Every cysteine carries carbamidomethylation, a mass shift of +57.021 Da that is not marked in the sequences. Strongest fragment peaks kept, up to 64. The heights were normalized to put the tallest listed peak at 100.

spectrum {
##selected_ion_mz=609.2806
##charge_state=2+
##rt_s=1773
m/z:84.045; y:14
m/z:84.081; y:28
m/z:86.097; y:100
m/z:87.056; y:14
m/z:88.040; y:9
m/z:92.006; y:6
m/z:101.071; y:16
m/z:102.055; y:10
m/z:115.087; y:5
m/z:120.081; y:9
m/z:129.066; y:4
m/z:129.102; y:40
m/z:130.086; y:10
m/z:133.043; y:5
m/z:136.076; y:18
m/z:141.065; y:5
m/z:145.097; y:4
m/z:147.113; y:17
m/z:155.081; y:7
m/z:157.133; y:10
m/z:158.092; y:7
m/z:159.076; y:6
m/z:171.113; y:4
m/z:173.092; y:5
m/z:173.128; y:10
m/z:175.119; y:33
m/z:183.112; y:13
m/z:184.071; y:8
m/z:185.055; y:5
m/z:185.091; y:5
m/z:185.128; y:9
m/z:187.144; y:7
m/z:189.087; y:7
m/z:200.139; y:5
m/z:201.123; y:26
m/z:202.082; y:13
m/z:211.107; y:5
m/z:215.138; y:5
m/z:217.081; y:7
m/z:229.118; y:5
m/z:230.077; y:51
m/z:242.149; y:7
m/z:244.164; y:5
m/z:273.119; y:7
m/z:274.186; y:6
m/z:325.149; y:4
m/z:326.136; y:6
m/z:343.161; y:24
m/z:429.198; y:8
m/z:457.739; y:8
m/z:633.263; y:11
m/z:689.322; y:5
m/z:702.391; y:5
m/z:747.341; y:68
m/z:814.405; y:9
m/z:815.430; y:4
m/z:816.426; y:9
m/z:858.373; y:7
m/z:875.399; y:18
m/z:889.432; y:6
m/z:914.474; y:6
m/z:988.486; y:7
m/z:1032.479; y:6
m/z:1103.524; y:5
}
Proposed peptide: NDIQPW[+31.9898]QER [high]
Mods: dioxidation on W6
Formula: C51H76N16O19
Cleavages seen: 4 of 8
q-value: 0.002
From protein: Photosystem II CP43 reaction center protein (psbC, G9FIC1)
Location: 380-388
Fragment ions: E-18 immonium (84.05), L/I immonium (86.10), a1 (87.06), D immonium (88.04), Q immonium (101.07), E immonium (102.06), y1-17 (158.09), y1 (175.12), internal DI-28 (201.12), a2 (202.08), internal DI (229.12), b2 (230.08), internal IQ (242.15), b3-18 (325.15), b3-17 (326.14), b3 (343.16), y6-18^2 (429.20), y4-17 (633.26), y5 (747.34), y6-17 (858.37), y6 (875.40), y7 (988.49)

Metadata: The sample was sourced from Phaeocystis antarctica. Proteins were cut into peptides with trypsin. MS/MS acquired on Q Exactive.